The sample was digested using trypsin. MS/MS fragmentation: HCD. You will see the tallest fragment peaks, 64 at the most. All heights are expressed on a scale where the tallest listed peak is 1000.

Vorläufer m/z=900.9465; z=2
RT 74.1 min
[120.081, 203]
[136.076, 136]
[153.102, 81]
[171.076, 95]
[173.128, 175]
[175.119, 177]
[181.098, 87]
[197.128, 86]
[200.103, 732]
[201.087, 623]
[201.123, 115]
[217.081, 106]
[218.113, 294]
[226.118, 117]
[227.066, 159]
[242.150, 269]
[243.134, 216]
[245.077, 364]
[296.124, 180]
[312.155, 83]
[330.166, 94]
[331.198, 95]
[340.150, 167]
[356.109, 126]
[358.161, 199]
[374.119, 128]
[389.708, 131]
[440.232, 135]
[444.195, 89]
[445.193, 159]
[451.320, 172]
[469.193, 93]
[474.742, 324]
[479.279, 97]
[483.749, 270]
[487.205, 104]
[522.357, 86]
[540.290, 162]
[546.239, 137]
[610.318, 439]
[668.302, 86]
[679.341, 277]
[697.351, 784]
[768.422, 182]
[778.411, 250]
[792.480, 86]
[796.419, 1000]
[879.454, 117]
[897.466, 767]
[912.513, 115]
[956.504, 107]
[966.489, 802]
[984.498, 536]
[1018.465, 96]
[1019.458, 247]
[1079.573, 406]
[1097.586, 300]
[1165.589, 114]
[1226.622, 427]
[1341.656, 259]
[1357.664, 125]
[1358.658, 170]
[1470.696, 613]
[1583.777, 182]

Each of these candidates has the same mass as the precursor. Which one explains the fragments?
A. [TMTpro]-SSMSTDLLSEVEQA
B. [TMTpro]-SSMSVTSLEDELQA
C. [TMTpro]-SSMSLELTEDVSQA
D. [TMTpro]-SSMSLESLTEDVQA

B, sequence [TMTpro]-SSMSVTSLEDELQA.

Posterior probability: 99%
What each peak is: 796.419 b5+ | 966.489 b7-H2O+ | 697.351 b4+ | 897.466 b6+ | 200.103 y2-H2O+ | 201.087 y2-NH3+ | 1470.696 b11+ | 984.498 b7+ | 610.318 b3+ | 1226.622 b9+ | 1079.573 b8-H2O+ | 245.077 internal ED | 1097.586 b8+ | 218.113 y2+ | 679.341 b4-H2O+ | 242.150 internal LQ | 1341.656 b10+ | 778.411 b5-H2O+ | 243.134 internal LE | 358.161 internal LED | 1583.777 b12+ | 768.422 a5+ | 173.128 internal VT-CO | 340.150 internal LED-H2O | 445.193 internal SLED | 227.066 internal ED-H2O | 374.119 internal EDE | 356.109 internal EDE-H2O | 879.454 b6-H2O+ | 201.123 internal VT | 956.504 a7+ | 217.081 internal ED-CO | 487.205 internal LEDE | 479.279 b2+ | 331.198 y3+ | 330.166 internal SLE | 312.155 internal SLE-H2O